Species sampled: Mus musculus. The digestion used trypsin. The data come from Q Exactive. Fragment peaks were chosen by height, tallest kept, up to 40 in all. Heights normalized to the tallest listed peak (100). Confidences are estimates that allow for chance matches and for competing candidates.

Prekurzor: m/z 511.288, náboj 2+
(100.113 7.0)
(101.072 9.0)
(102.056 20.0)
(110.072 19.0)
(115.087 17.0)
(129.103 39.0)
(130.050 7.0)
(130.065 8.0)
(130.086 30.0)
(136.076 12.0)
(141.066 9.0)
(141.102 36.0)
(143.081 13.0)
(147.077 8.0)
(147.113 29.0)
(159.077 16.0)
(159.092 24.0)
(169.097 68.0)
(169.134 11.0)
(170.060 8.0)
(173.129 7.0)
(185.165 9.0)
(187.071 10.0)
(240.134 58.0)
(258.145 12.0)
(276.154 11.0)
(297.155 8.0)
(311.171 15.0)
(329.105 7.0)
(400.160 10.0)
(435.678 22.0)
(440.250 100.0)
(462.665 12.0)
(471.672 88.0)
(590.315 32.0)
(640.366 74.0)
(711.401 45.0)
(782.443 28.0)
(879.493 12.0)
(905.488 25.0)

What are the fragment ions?
147.113 [y1], 276.154 [y2], 640.366 [y6], 711.401 [y7], 782.443 [y8], 879.493 [y9], 440.250 [y9^2+], 143.081 [b2], 240.134 [b3], 311.171 [b4], 129.103 [y1-18], 130.086 [y1-17], 258.145 [y2-18], 115.087 [a2], 141.102 [internal-AP-28], 169.097 [internal-AP], 102.056 [imm(E)]

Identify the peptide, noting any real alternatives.
1. AAPAAPAPVEK	99%

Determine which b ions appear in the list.
b2, b3 and b4.

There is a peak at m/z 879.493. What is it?
m/z 879.493 is identified as y9, representing the last 9 residues (PAAPAPVEK), charge 1+.